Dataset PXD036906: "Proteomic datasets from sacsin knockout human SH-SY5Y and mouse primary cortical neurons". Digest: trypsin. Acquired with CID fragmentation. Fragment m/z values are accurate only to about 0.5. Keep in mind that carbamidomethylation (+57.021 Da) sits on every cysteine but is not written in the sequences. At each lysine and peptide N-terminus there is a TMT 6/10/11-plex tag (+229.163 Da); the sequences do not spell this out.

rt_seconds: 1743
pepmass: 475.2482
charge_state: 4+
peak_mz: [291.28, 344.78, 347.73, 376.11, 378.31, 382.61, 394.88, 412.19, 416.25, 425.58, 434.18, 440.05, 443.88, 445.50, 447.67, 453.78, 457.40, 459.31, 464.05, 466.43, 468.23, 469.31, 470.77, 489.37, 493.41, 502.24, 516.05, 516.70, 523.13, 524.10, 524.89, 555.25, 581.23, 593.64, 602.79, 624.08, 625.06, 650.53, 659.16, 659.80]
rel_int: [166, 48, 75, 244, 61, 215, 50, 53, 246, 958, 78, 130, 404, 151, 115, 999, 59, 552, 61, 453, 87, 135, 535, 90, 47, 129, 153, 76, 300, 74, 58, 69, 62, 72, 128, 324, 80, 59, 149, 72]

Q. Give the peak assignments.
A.
376.11	y3 +SNR
523.13	y4 +F
624.08	y5 +T
602.79	y10²⁺
659.16	y11²⁺ +I
440.05	y11³⁺
581.23	b3 +TLH
291.28	b3²⁺
447.67	b6²⁺ +IEA
516.05	b7²⁺ +H
382.61	b8³⁺ +N
459.31	b10³⁺ +ET
416.25	a2
470.77	p-H2O⁴⁺
524.10	y4 iso1
625.06	y5 iso1

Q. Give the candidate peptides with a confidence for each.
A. TLHIEAHNETFSNR [very high, 99%]

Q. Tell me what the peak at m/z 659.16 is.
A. The peak at m/z 659.16 is assigned to y11²⁺, which represents the last 11 residues (IEAHNETFSNR), charge 2+.

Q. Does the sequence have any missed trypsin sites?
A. Missed sites: 0.

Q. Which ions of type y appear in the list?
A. y3, y4, y5, y10 and y11.